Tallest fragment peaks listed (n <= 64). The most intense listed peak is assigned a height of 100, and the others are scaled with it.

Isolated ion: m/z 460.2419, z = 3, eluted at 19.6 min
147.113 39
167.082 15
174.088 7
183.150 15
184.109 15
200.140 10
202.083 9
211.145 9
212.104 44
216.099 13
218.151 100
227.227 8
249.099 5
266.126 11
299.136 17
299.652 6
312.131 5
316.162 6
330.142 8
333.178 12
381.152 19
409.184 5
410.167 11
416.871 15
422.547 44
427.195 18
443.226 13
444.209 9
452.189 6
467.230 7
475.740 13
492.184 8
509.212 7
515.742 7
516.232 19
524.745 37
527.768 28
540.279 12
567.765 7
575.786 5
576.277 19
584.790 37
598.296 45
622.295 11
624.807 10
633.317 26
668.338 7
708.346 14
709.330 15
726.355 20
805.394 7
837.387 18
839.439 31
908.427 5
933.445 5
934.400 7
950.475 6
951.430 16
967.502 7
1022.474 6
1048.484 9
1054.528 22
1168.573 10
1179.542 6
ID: LPNSQLQHQDAK, confident
Modified residues: none | Chemical formula: C58H95N19O20 | Intensity explained: 76% | Bonds covered: 10 of 11 | Organism: Danio rerio | Neutral mass: 1377.704 Da
Interpreted peaks: y2 at 218.151; y5 at 598.296; y11³⁺ at 422.547; int PN at 212.104; y1 at 147.113; y10²⁺ at 584.790; y7 at 839.439; y9²⁺ at 527.768; y11²⁺ at 633.317; y9 at 1054.528; y6 at 726.355; int HQD at 381.152; y10-NH3²⁺ at 576.277; int PNSQ at 427.195; int PNS at 299.136; y6-NH3 at 709.330; a2 at 183.150; int PN-CO at 184.109; y6-H2O at 708.346; int SQ at 216.099; y4-H2O at 443.226; y8-NH3²⁺ at 475.740; b5 at 540.279; y3 at 333.178; int QH at 266.126; y2-H2O at 200.140; y11-NH3²⁺ at 624.807; y10 at 1168.573; y4-NH3 at 444.209; b2 at 211.145; int NS at 202.083; int NSQ at 330.142; int PNSQLQ at 668.338; y8 at 967.502; int NS-CO at 174.088; int QHQD at 509.212; y8-NH3 at 950.475; int HQDA at 452.189; y5²⁺ at 299.652; int NSQ-H2O at 312.131; y10-H2O²⁺ at 575.786

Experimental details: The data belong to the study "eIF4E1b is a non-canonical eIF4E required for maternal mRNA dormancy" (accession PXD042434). Origin (species): Danio rerio. The protein sample was treated with trypsin for digestion. Ions fragmented via HCD.